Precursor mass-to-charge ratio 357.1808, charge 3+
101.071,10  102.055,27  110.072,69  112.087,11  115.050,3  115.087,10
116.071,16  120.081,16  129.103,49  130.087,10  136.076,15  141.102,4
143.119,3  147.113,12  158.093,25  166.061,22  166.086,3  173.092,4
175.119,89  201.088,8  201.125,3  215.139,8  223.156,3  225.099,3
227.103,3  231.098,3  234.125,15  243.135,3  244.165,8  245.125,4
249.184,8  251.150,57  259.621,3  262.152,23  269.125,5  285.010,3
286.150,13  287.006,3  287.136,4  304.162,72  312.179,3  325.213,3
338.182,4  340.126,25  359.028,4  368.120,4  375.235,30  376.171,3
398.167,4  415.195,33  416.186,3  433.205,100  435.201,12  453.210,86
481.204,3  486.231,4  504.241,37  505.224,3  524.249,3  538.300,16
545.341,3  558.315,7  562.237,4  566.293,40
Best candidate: IHSDLAEER
Confidence: 0.99
Chemical formula: C44H72N14O17
Theoretical neutral mass: 1068.5200 Da
Share of listed intensity explained: 69%
Backbone bonds with an ion: 7 of 8
Neutral mass: 1068.521 Da
Interpreted peaks:
- y1, 175.12
- y2, 304.16
- y3, 433.21
- y4, 504.24
- b2, 251.15
- b3, 338.18
- b4, 453.21
- b5, 566.29
- y1-NH3, 158.09
- y2-H2O, 286.15
- y2-NH3, 287.14
- y3-H2O, 415.20
- y4-H2O, 486.23
- b4-H2O, 435.20
- a2, 223.16
- a5, 538.30
- int. AE-CO, 173.09
- int. AE, 201.09
- int. HS, 225.10
- int. HSD, 340.13
- immonium E, 102.06
- immonium H, 110.07
- immonium R-NH3, 112.09

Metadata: The specimen is from Homo sapiens. Recorded for this sample: strain: HEK293T; material: cell lysate; genotype: transient expression of GFP; treatment: GFP bait (control); medium: DMEM with 10% fetal bovine serum; extract: GFP-Trap pulldown. Protease: trypsin. Acquired on Orbitrap Fusion Lumos with HCD.